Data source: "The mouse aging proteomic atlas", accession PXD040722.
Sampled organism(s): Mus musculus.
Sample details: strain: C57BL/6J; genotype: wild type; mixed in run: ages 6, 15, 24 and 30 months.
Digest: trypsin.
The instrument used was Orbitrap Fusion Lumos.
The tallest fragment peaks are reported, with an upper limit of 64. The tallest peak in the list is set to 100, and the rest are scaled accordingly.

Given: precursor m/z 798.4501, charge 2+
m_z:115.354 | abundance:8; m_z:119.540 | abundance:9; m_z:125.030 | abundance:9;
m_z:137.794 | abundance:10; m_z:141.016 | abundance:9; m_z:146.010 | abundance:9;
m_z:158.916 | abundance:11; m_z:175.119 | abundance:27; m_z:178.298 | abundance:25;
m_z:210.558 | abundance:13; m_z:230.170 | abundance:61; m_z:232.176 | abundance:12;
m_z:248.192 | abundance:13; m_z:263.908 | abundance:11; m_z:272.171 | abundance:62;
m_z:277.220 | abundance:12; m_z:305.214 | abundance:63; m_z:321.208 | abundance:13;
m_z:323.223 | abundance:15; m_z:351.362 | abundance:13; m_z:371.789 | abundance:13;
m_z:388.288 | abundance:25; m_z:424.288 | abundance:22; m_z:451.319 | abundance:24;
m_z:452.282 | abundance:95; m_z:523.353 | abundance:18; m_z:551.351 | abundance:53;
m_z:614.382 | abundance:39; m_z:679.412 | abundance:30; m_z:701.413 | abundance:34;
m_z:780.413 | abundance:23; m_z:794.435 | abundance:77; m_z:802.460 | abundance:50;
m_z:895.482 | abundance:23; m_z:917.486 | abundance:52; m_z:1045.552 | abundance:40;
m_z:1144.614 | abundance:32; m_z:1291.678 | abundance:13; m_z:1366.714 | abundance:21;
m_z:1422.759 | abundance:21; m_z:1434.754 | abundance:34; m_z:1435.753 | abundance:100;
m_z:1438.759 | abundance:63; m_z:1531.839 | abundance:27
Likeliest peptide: [TMTpro]-FVQDTSK[TMTpro]Y (0.99)
Elemental formula: C61[13C]14H116N12[15N]4O21 | Monoisotopic mass: 1594.8852 Da | Matched intensity: 47% | Bond coverage: 6 of 7 | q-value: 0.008 | Measured neutral mass: 1594.886 Da | Cleavage: one end was not made by the enzyme | Stretches of unproven order: K7-Y8
Marked peaks: 614.382 -> y2, 701.413 -> y3, 802.460 -> y4, 917.486 -> y5, 1045.552 -> y6, 1144.614 -> y7, 452.282 -> b1, 551.351 -> b2, 679.412 -> b3, 794.435 -> b4, 895.482 -> b5, 424.288 -> a1, 523.353 -> a2, 305.214 -> whole tag